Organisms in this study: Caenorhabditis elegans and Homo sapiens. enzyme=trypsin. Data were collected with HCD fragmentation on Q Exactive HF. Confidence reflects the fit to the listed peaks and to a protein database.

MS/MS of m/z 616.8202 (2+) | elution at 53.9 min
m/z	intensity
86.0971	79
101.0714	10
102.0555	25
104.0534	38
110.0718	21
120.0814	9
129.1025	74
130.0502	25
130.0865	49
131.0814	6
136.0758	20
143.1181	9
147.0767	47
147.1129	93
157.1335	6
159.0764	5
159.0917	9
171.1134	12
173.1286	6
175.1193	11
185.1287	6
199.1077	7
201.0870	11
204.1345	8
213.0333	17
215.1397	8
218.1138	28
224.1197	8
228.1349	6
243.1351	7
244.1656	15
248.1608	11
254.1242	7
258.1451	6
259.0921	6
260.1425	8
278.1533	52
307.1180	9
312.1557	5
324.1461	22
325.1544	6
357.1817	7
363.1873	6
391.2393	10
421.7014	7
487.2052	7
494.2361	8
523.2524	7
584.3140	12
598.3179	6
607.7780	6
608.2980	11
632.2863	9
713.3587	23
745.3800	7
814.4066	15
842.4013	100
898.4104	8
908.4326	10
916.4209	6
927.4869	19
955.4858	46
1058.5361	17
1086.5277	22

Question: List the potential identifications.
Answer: {"NRALEEEIMK": "high, 99%"}

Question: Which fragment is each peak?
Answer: y1 (147.1129), y2 (278.1533), y3 (391.2393), b5 (584.3140), b6 (713.3587), b6++ (357.1817), b7 (842.4013), b7++ (421.7014), b8 (955.4858), b9 (1086.5277), y1-H2O (129.1025), y1-NH3 (130.0865), y2-H2O (260.1425), b2-NH3 (254.1242), a7 (814.4066), a8 (927.4869), a9 (1058.5361), AL-CO internal (157.1335), AL internal (185.1287), LE-CO internal (215.1397), LE internal (243.1351), EE internal (259.0921), imm(L/I) (86.0971), imm(E) (102.0555), imm(M) (104.0534)

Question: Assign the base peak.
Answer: At m/z 842.4013: b7, corresponding to the first 7 residues (NRALEEE), charge 1+.